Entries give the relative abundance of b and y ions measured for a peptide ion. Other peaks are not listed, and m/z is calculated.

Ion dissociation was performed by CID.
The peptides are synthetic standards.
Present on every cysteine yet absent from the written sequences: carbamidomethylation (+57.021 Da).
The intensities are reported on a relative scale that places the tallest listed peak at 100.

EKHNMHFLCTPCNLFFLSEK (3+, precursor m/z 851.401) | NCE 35
258.14 4 b2
276.16 2 y2
363.19 13 y3
389.18 2 b6++
476.27 9 y4
509.25 3 b4
519.25 14 b8++
579.29 2 y9++
599.27 13 b9++
623.34 19 y5
627.81 43 y10++
649.79 36 b10++
678.34 17 y11++
698.32 2 b11++
758.35 11 y12++
770.41 29 y6
777.35 10 b6
778.33 9 b12++
814.89 43 y13++
835.36 10 b13++
883.49 3 y7
888.43 10 y14++
891.90 13 b14++
924.41 6 b7
956.96 24 y15++
965.43 12 b15++
997.54 15 y8
1022.48 8 y16++
1037.50 7 b8
1038.97 8 b16++
1079.50 17 y17++
1095.51 19 b17++
1139.02 13 b18++
1148.03 78 y18++
1157.57 11 y9
1197.53 6 b9
1203.55 11 b19++
1254.62 100 y10
1298.58 12 b10
1355.67 21 y11
1515.70 9 y12
1555.66 1 b12
1628.78 3 y13

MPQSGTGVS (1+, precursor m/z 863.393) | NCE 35
357.16 14 b3
444.19 11 b4
501.21 5 b5
507.24 5 y6
602.26 19 b6
635.30 18 y7
659.28 12 b7
732.35 21 y8
758.35 100 b8

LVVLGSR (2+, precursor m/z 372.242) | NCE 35
213.16 46 b2
262.15 1 y2
266.17 5 y5++
312.23 16 b3
319.17 27 y3
425.31 14 b4
432.26 22 y4
531.32 100 y5
630.39 1 y6